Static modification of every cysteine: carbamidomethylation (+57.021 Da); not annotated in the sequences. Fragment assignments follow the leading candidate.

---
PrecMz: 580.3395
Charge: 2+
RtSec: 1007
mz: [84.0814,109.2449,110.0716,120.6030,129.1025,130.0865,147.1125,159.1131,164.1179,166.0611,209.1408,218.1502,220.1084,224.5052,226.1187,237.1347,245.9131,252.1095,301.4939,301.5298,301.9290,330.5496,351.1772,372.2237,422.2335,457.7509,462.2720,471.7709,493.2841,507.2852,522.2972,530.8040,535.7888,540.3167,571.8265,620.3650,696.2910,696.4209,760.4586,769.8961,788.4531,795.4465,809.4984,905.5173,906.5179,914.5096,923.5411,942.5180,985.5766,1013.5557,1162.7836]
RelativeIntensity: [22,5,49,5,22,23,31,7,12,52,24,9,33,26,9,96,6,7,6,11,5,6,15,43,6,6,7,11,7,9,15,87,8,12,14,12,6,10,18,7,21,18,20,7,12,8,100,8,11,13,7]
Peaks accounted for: 147.1125 (y1), 218.1502 (y2), 372.2237 (y4), 540.3167 (y6), 696.4209 (y7), 809.4984 (y8), 923.5411 (y9), 462.2720 (y9^2), 530.8040 (y10^2), 237.1347 (b2), 351.1772 (b3), 620.3650 (b5), 788.4531 (b7), 942.5180 (b9), 471.7709 (b9^2), 1013.5557 (b10), 507.2852 (b10^2), 129.1025 (y1-H2O), 130.0865 (y1-NH3), 906.5179 (y9-NH3), 209.1408 (a2), 760.4586 (a7), 571.8265 (prec-NH3^2), 226.1187 (internal APG), 252.1095 (internal HN), 84.0814 (K-NH3 immonium), 110.0716 (H immonium)
Best match: VHNLRPAPGAK
Estimated confidence: 0.99
Calculated monoisotopic mass: 1158.6622 Da
Precursor mass error: +2.0 ppm
Intensity explained: 72%
Bonds covered: 8 of 10
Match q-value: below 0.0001
Observed mass: 1158.664 Da

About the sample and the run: Origin (species): Streptomyces peucetius subsp. caesius. The protease used was trypsin. Spectra from Q Exactive HF, fragmentation method HCD.